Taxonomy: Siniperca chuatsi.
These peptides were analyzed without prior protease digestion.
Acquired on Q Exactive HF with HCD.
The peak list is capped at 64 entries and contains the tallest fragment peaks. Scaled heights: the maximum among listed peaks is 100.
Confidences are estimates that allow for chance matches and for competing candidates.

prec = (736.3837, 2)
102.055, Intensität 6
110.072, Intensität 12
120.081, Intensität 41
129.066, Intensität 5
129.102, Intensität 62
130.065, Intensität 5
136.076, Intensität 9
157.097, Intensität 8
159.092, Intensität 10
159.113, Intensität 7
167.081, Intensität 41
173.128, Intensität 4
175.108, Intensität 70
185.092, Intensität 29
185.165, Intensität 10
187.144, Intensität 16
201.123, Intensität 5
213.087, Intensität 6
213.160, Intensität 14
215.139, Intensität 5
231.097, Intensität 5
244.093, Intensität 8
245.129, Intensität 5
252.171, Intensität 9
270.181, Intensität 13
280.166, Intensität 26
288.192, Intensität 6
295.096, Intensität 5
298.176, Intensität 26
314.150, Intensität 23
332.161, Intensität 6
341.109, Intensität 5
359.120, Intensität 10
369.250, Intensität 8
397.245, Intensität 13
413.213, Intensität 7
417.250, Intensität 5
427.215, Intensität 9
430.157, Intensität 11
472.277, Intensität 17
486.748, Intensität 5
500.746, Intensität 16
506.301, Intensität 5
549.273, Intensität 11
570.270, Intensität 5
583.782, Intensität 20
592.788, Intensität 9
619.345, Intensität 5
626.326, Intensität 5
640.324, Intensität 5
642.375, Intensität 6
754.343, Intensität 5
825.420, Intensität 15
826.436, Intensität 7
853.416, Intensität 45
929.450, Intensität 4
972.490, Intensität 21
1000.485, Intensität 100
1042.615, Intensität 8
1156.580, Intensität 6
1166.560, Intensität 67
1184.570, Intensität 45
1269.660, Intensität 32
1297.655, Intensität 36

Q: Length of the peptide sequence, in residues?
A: A total of 15 residues.

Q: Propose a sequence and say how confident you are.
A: AGDDAPRAVFPSIVG
Match confidence: 99%

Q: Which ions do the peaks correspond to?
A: 120.081 [immonium F] | 129.066 [b2] | 157.097 [y2-H2O] | 167.081 [int(PS-H2O)] | 173.128 [int(SI-CO)] | 175.108 [y2] | 185.092 [int(PS)] | 185.165 [int(IV-CO)] | 201.123 [int(SI)] | 213.160 [int(IV)] | 244.093 [b3] | 245.129 [int(FP)] | 270.181 [y3-H2O] | 280.166 [int(PSI-H2O)] | 288.192 [y3] | 298.176 [int(PSI)] | 314.150 [int(FPS-H2O)] | 332.161 [int(FPS)] | 341.109 [b4-H2O] | 359.120 [b4] | 397.245 [int(PSIV)] | 427.215 [b9++] | 430.157 [b5] | 472.277 [y5] | 500.746 [b10++] | 549.273 [b11++] | 583.782 [b12-H2O++] | 592.788 [b12++] | 619.345 [y6] | 640.324 [b13-H2O++] | 754.343 [b8] | 825.420 [a9] | 853.416 [b9] | 972.490 [a10] | 1000.485 [b10] | 1042.615 [y10] | 1156.580 [a12] | 1166.560 [b12-H2O] | 1184.570 [b12] | 1269.660 [a13] | 1297.655 [b13]

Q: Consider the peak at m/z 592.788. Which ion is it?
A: The ion b12++ accounts for m/z 592.788: the first 12 residues (AGDDAPRAVFPS), charge 2+.

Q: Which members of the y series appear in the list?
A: y2, y3, y5, y6 and y10.

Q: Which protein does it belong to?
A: Skeletal muscle alpha-actin (Q6TKP3), residues 24 to 38 (not unique: other genes encoding it, 1).

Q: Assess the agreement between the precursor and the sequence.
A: The calculated m/z equals 736.3806; accordingly, the error equals +4.2 ppm.